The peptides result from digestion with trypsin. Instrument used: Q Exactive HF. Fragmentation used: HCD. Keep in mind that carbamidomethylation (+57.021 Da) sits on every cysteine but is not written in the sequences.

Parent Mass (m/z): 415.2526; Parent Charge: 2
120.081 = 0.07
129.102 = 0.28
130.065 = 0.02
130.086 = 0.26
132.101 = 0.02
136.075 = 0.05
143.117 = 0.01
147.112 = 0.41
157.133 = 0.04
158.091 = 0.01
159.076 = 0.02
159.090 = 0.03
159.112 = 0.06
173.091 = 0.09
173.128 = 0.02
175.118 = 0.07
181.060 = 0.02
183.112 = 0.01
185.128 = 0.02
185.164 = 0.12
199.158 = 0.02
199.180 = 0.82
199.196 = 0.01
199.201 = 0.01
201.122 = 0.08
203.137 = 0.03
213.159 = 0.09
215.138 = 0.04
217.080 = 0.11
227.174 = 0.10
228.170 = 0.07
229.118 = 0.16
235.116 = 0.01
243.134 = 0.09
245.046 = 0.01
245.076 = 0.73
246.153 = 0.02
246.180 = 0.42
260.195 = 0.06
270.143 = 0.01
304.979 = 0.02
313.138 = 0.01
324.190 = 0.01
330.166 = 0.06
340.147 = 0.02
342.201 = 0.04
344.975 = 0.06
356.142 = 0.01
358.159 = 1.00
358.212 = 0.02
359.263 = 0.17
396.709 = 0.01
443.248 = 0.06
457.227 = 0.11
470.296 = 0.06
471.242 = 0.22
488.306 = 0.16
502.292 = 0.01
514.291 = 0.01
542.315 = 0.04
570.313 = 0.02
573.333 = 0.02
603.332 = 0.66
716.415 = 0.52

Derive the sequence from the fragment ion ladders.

The precursor ion at m/z 415.2526 carries charge 2+, so its neutral mass is 828.491 Da.

The y ladder begins at 19.018 (water plus a proton) and is read from the C-terminus:
y1 147.112: +128.094 = K
y2 246.180: +99.068 = V
y3 359.263: +113.083 = L/I
y4 488.306: +129.043 = E
y5 603.332: +115.026 = D
y6 716.415: +113.083 = L/I
From the final y ion to the full peptide (MH+): 113.08 = L/I

b ladder, read from the N-terminal end, beginning with a proton (1.007):
b2 227.174: +226.167 = perhaps L/I + L/I
b3 342.201: +115.027 = D
b4 471.242: +129.041 = E
End of the b ladder to MH+ - H2O: 340.25 = unidentified residues

The peptide matched here is LLDELVK; its mass is calculated as 828.496 Da. Note that the steps do not separate L from I.

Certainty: 98%
Explained peaks: 358.159 LDE internal, 199.180 a2, 245.076 DE internal, 603.332 y5, 716.415 y6, 246.180 y2, 147.112 y1, 129.102 y1-H2O, 130.086 y1-NH3, 471.242 b4, 359.263 y3, 488.306 y4, 229.118 LD internal, 185.164 LV-CO internal, 217.080 DE-CO internal, 457.227 DELV internal, 227.174 b2, 213.159 LV internal, 243.134 EL internal, 201.122 LD-CO internal, 228.170 y2-H2O, 443.248 a4, 470.296 y4-H2O, 215.138 EL-CO internal, 342.201 b3, 340.147 LDE-H2O internal, 324.190 b3-H2O